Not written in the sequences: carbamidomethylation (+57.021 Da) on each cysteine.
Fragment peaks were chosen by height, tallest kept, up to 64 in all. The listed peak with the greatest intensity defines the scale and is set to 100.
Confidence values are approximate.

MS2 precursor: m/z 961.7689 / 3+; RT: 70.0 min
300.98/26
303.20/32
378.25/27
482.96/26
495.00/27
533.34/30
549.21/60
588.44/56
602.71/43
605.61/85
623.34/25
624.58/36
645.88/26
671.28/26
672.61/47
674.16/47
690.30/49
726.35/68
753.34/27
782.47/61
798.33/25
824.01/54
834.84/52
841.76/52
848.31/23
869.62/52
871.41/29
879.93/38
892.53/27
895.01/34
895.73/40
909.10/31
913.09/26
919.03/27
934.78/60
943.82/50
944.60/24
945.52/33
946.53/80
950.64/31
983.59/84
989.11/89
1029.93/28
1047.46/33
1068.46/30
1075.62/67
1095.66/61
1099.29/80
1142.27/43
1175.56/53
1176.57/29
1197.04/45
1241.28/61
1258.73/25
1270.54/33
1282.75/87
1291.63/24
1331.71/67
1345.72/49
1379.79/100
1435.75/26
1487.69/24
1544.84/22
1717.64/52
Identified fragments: 303.20 is y3, 782.47 is y7, 869.62 is y8, 1095.66 is y10, 690.30 is y13(2+), 983.59 is y18(2+), 1047.46 is b9, 753.34 is b13(2+), 895.01 is b16(2+), 913.09 is y25-H2O(3+), 1487.69 is b13-H2O, 919.03 is y17(2+) or y25(3+)
Assignment: EAEERDSTEQ(+0.98)EEAGPEILSNEHVGAR (0.35) / anything else (0.65)
Neutral mass: 2882.285 Da

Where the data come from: This one is from Homo sapiens. Conditions of this sample: strain: CAL-51; material: cell lysate immunoprecipitate; health: breast carcinoma; treatment: control IgG; extract: SDS-PAGE gel band above 170 kDa. Protein digestion was performed with trypsin. Acquisition instrument: LTQ Orbitrap Elite. MS2 resolution: low (0.5 m/z tolerance).